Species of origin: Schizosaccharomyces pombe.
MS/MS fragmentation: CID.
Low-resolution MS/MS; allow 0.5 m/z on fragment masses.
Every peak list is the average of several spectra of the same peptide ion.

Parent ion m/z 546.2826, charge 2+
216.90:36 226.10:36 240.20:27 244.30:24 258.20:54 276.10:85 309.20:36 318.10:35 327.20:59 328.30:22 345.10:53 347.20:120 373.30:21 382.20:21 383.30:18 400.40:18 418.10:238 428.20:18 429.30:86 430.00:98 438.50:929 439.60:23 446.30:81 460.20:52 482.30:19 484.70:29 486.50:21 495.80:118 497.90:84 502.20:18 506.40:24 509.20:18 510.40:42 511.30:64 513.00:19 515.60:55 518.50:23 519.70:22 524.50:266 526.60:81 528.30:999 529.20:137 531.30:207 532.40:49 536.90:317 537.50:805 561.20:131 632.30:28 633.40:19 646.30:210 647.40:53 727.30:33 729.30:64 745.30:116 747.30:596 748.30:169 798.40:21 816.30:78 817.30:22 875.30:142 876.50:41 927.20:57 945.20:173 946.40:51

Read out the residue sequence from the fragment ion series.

A neutral mass of 1090.551 Da follows from the precursor at m/z 546.2826 with charge 2+.

The y ions, taken from the C-terminus, build up from water plus a proton (19.018):
y2 276.10: +257.08 = a gap (could be A + W, or E + K/Q, or R + T, in either order)
y3 347.20: +71.10 = A
y4 460.20: +113.00 = L/I
y5 531.30: +71.10 = A
y6 646.30: +115.00 = D
y7 747.30: +101.00 = T
y8 875.30: +128.00 = K/Q
How far from the last y ion to MH+? 216.26 = a gap (could be C + L/I, or D + T, or E + S, in either order)

b ladder, read from the N-terminal end, beginning with a proton (1.007):
b2 216.90: +215.89 = a gap (could be C + L/I, or D + T, or E + S, in either order)
b3 345.10: +128.20 = K/Q
b4 446.30: +101.20 = T
b5 561.20: +114.90 = D
b6 632.30: +71.10 = A
b7 745.30: +113.00 = L/I
b8 816.30: +71.00 = A
The whole peptide (MH+ - H2O) lies 257.25 above the last b ion, matching a gap (could be A + W, or E + K/Q, or R + T, in either order)

These singly charged ions give only part of the sequence: [215.89](K/Q)TDALA[257.08]. L is written for L/I.

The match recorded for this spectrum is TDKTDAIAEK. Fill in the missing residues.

TD weighs 216.075, for the gap of 215.89.
EK weighs 257.138, for the gap of 257.08.
Whole peptide: calculated 1090.551 Da, measured 1090.551.

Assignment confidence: very high, 99%
Fragment ions: 276.10 (y2 +EK) | 347.20 (y3 +A) | 460.20 (y4 +I) | 531.30 (y5 +A) | 646.30 (y6 +D) | 747.30 (y7 +T) | 875.30 (y8 +K) | 438.50 (y8 2+) | 495.80 (y9 2+ +D) | 216.90 (b2 +TD) | 345.10 (b3 +K) | 446.30 (b4 +T) | 561.20 (b5 +D) | 632.30 (b6 +A) | 745.30 (b7 +I) | 816.30 (b8 +A) | 729.30 (y7-H2O) | 327.20 (b3-H2O) | 428.20 (b4-H2O) | 727.30 (b7-H2O) | 798.40 (b8-H2O) | 418.10 (a4) | 429.30 (y8-H2O 2+ or b4-NH3) | 537.50 (p-H2O 2+) | 532.40 (y5 M+1) | 647.40 (y6 M+1) | 748.30 (y7 M+1) | 817.30 (b8 M+1)